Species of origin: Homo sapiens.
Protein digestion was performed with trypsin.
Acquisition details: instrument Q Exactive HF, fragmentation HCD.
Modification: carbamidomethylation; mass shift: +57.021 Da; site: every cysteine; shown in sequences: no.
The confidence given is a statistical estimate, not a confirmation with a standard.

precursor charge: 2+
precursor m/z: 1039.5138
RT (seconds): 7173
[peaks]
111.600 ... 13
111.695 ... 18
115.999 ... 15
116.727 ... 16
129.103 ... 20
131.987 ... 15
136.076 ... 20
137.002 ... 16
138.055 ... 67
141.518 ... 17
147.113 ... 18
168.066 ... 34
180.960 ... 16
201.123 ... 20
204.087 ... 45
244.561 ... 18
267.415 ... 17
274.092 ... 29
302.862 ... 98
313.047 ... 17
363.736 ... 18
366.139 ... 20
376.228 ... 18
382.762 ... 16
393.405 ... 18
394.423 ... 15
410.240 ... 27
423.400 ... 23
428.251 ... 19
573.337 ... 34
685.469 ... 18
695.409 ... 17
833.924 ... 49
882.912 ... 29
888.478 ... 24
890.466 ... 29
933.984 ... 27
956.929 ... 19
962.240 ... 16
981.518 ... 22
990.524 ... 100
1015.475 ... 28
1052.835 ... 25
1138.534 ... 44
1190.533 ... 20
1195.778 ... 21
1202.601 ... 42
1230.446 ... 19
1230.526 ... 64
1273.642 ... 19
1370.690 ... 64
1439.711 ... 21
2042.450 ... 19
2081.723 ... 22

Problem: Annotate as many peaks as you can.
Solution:
y1 +K: 147.11
y5: 573.34
y8 +TVD: 888.48
y11 +GQE: 1202.60
y12 +A: 1273.64
y13 +P: 1370.69
y17++: 882.91
b2 +LS: 201.12
b5 +LGG: 428.25
y1-H2O: 129.10
y14-H3PO4: 1439.71
y17-H3PO4++: 833.92
y18-H3PO4++: 890.47
y19-H3PO4++: 933.98
b5-H2O: 410.24
precursor-H3PO4++: 990.52

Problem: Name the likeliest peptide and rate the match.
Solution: LSLGGIS[+79.9663]PAGQETVDANLQK
How sure: secure, 99%
Alternative assignments: n/a

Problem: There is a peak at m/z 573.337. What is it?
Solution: m/z 573.337 is identified as y5, representing the last 5 residues (ANLQK), charge 1+.

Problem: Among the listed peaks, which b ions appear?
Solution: b2 and b5.